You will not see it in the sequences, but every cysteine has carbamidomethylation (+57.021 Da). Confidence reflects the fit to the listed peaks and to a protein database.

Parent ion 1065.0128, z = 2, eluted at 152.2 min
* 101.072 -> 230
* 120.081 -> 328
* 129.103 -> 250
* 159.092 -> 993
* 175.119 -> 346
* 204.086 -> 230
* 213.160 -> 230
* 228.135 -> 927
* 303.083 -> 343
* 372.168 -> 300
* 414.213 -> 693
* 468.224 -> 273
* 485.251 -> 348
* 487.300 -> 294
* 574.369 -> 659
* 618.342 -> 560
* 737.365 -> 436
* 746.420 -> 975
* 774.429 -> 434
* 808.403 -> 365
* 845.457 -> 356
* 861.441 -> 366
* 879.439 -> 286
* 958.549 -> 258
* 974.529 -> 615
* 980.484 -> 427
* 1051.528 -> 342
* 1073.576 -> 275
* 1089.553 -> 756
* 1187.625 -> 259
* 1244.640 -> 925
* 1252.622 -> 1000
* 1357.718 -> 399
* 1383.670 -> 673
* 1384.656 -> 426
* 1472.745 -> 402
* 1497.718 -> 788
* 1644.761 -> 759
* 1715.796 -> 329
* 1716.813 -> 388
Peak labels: 120.081 is imm. F, 159.092 is imm. W, 175.119 is y1, 228.135 is b2, 372.168 is internal-NWA, 414.213 is b3, 468.224 is b4-17, 485.251 is b4, 574.369 is y5, 746.420 is y7, 861.441 is y8, 974.529 is y9, 1089.553 is y10, 1252.622 is y11, 1383.670 is y12, 1497.718 is y13, 1644.761 is y14, 1715.796 is y15, 1716.813 is y15+i
ID: LNWAFNMYDLDGDGKITR - firm
Explained intensity: 60%
Bond coverage: 12 of 17
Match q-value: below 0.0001
Protein's organism: Homo sapiens
Precursor neutral mass: 2128.011 Da
Apparently also in the isolation window: VIESTQDLGNDLAGVMALQR, 2+, precursor 1065.55. Ions: 213.160 is b2, 487.300 is y4, 618.342 is y5, 774.429 is y7, 958.549 is y9, 1073.576 is y10, 1187.625 is y11, 1244.640 is y12, 1357.718 is y13, 1472.745 is y14

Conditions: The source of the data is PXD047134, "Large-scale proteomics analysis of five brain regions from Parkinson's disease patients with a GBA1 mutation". The biological material was derived from Homo sapiens. Conditions of this sample: material: brain tissue; clinical group: idiopathic Parkinson's disease. Digestion protease: trypsin. Peptides were fragmented with HCD and the spectra were recorded on Q Exactive HF.